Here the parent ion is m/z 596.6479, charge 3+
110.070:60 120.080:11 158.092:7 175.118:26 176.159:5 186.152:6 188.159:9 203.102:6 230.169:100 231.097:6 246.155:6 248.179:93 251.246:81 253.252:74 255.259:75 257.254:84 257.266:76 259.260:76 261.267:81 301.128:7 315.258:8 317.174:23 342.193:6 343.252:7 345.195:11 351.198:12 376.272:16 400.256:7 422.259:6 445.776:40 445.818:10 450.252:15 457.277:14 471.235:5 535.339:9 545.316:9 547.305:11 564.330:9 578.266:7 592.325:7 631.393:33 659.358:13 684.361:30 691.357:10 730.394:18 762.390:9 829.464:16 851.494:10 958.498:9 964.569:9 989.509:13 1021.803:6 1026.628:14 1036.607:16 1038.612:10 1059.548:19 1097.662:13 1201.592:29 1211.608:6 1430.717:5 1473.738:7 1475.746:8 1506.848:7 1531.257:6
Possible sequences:
1. [TMT6plex]-QSFHTEVANWIAR	0.99
Modified residues: a TMT 6/10/11-plex tag on the N-terminus
Formula: C78[13C]4H123N22[15N]O22
Theoretical neutral mass: 1786.9318 Da
Bond coverage: 10 of 12
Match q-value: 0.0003
Ion assignments: 110.070 imm(H), 120.080 imm(F), 158.092 y(1)-NH3+, 175.118 y(1)+, 230.169 tag ion, 246.155 y(2)+, 471.235 b(6)-H2O++, 545.316 y(4)+, 564.330 a(3)+, 592.325 b(3)+, 659.358 y(5)+, 730.394 y(6)+, 829.464 y(7)+, 958.498 y(8)+, 1059.548 y(9)+, 1430.717 y(12)+
Probable second peptide in the scan: [TMT6plex]-K[TMT6plex]PDNLAIVC[Carbamidomethyl]GSR [z=3] - 578.266 y(5)+, 762.390 y(7)+, 989.509 y(9)+, 1026.628 b(5)+, 1097.662 b(6)+, 1201.592 y(11)+

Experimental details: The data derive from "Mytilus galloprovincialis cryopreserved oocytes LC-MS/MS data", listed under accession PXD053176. Taxonomy: Mytilus galloprovincialis. Conditions of this sample: material: oocytes; multiplexed conditions: seawater control, DMSO 1.5 M, ethylene glycol 1.5 M, each cryoprotectant with flash freezing or monitored slow freezing; fraction: 7. Proteolysis: trypsin. Data acquired on LTQ Orbitrap Elite.